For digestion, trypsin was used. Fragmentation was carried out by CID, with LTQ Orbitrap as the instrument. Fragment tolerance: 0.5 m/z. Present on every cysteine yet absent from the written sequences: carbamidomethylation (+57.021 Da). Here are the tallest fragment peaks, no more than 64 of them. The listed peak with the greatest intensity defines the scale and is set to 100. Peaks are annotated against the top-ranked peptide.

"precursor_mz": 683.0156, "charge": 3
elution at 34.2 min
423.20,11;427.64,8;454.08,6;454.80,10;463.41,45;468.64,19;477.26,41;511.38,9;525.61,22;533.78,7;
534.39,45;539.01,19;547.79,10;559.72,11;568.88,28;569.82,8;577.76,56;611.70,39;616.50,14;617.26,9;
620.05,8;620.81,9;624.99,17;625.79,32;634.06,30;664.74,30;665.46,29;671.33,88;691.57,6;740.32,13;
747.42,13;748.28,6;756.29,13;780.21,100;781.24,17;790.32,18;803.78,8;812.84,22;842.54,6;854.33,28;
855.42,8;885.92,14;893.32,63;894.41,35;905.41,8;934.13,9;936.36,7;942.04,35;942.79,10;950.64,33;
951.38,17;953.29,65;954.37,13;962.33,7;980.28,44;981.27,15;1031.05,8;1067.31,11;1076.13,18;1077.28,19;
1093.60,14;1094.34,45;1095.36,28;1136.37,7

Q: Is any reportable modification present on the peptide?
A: No modifications to list.

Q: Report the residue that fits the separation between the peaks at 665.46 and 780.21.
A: Delta = 114.75; match: aspartate (D) (residue mass 115.03).

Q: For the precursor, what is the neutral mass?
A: With 1.00728 as the proton mass, (m/z − 1.00728) × 3 = 2046.025 Da.

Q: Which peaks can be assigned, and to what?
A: 423.20 [y3 +YIK], 665.46 [y5 +EL], 780.21 [y6 +D], 893.32 [y7 +L], 980.28 [y8 +S], 1094.34 [y9 +N], 547.79 [y9²⁺], 740.32 [b6], 854.33 [b7 +N], 427.64 [b7²⁺], 953.29 [b8 +V], 477.26 [b8²⁺], 1067.31 [b9 +N], 534.39 [b9²⁺], 577.76 [b10²⁺ +S], 634.06 [b11²⁺ +L], 691.57 [b12²⁺ +D], 756.29 [b13²⁺ +E], 812.84 [b14²⁺ +L], 950.64 [b16²⁺ +YI], 962.33 [y8-H2O], 936.36 [b8-NH3], 1136.37 [b10-H2O], 747.42 [b13-H2O²⁺], 803.78 [b14-H2O²⁺], 942.04 [b16-H2O²⁺ or y16²⁺], 781.24 [y6 M+1], 855.42 [b7 M+1], 954.37 [b8 M+1], 981.27 [y8 M+1], 1095.36 [y9 M+1]

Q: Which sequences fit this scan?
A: YGYRAENVNSLDELYIK
Conf.: confident

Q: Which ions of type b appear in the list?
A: b6, b7, b8, b9, b10, b11, b12, b13, b14 and b16.

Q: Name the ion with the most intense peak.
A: The ion at m/z 780.21 is y6, corresponding to the last 6 residues (DELYIK), charge 1+.